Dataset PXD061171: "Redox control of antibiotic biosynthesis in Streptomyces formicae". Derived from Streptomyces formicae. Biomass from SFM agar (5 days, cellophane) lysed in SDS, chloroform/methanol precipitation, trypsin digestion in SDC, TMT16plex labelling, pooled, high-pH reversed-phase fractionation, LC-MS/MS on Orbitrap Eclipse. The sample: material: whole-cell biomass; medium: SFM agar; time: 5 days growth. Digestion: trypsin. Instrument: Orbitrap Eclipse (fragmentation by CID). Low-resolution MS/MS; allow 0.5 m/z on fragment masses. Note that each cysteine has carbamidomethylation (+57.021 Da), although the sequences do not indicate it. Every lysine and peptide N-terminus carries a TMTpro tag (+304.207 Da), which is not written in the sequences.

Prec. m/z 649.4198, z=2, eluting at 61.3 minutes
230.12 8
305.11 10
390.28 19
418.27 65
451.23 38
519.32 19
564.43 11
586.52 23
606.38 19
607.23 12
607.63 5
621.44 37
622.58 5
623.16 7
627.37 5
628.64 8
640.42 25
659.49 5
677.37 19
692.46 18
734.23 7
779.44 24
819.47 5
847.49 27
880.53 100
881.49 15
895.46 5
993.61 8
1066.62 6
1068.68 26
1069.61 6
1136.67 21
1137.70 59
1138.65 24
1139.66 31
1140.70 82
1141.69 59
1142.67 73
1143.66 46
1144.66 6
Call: ITSAGLK (0.99)
PTMs: only the fixed ones
Chemical formula: C46[13C]14H106N10[15N]4O16
Monoisotopic mass: 1296.8262 Da
Cleavages seen: 6 of 6
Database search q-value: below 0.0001
From protein: Inosine-5'-monophosphate dehydrogenase (guaB, A0A291QED6)
Location: 476-482
Taxon: Streptomyces formicae
Order not shown by the fragments: none
Explained peaks: 451.23 y1; 564.43 y2; 621.44 y3; 692.46 y4; 779.44 y5; 880.53 y6; 418.27 b1; 519.32 b2; 606.38 b3; 677.37 b4; 847.49 b6; 659.49 b4-H2O; 390.28 a1; 819.47 a6; 640.42 prec-H2O++; 622.58 y3 13C; 881.49 y6 13C